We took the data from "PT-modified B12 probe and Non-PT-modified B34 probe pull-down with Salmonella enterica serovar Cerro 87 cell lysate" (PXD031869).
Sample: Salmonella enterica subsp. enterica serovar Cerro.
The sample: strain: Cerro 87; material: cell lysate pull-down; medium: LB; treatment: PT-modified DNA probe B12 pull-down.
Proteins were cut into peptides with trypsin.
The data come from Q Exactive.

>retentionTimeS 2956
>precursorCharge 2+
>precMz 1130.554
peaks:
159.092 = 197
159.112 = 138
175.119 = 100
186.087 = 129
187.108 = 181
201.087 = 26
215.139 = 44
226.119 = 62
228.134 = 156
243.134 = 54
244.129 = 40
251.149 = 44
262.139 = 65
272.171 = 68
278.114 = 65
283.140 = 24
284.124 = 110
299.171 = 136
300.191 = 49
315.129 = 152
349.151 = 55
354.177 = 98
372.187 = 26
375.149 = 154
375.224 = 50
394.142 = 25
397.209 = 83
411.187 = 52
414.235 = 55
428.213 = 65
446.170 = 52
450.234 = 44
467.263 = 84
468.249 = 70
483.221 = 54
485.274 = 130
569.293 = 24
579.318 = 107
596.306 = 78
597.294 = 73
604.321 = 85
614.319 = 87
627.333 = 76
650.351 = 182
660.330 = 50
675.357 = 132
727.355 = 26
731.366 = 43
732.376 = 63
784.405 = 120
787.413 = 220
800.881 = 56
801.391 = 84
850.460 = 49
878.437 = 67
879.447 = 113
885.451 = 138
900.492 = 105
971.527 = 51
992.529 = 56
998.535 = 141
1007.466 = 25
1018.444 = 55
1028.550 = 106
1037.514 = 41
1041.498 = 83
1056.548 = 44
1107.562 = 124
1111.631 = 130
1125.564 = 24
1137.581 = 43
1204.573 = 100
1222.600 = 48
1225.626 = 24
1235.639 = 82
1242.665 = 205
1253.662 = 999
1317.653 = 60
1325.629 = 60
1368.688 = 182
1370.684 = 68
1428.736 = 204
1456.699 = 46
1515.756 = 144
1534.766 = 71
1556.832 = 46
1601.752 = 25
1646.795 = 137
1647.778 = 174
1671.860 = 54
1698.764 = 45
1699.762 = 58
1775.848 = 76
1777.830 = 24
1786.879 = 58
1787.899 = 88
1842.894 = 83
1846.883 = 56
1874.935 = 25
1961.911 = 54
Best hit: GMWVDDKWMLLTGNNLNPR [confident, 99%]
Elemental formula: C100H154N28O28S2
Explained intensity: 20%
Bonds covered: 13 of 18
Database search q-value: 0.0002
Order not fixed by the main ion series: G1-W3, G13-N14, N15-N17
Fragment annotation: 159.09 immonium W | 175.12 y1 | 272.17 y2 | 375.15 b3 | 784.41 y7 | 885.45 y8 | 998.54 y9 | 1018.44 b8 | 1111.63 y10 | 1225.63 y11-NH3 | 1242.67 y11 | 1428.74 y12 | 1556.83 y13 | 1647.78 b14 | 1671.86 y14 | 1786.88 y15